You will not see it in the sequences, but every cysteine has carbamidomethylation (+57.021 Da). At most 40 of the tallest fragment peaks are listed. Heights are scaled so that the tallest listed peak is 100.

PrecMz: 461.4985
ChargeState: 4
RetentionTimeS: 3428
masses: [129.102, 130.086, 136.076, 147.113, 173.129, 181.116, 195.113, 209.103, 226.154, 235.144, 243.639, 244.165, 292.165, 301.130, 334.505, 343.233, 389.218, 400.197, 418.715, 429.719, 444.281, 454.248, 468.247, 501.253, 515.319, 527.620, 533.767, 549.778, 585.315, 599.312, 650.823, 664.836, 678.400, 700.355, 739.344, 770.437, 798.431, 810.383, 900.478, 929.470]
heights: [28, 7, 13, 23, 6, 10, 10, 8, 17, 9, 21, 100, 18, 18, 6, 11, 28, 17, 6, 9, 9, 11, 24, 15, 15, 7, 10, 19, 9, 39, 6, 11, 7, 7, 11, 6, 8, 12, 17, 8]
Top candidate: VYHATCLRPVMATVPK
Match probability: 99%
Monoisotopic mass: 1841.9644 Da
Error: +0.3 ppm
Backbone bonds with an ion: 10 of 15
From protein: Histone-lysine N-methyltransferase 2C-like (LOC113500809, A0A7E5W9Z4)
Location: 454-469
Species: Trichoplusia ni
Order taken from the database: V1-Y2, A4-R8
Assignments: {"y1": 147.11, "y2": 244.17, "y3": 343.23, "y4": 444.28, "y5": 515.32, "y14³⁺": 527.62, "b3": 400.20, "b8²⁺": 501.25, "b8³⁺": 334.51, "b9²⁺": 549.78, "b10²⁺": 599.31, "b11²⁺": 664.84, "b12²⁺": 700.36, "y1-H2O": 129.10, "y1-NH3": 130.09, "y2-H2O": 226.15, "a2": 235.14, "HA internal": 209.10, "YH internal": 301.13, "Y immonium": 136.08}

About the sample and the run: Sample from Trichoplusia ni. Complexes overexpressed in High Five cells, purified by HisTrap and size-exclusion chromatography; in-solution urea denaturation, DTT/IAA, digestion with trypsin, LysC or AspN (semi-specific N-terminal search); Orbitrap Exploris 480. Sample details: strain: High Five cells; material: purified recombinant human UBR4/KCMF1/CALM1 complex with copurified insect proteins; extract: HisTrap affinity and size-exclusion purification. Proteins were subjected to digestion with trypsin. Acquisition details: instrument Orbitrap Exploris 480, fragmentation HCD.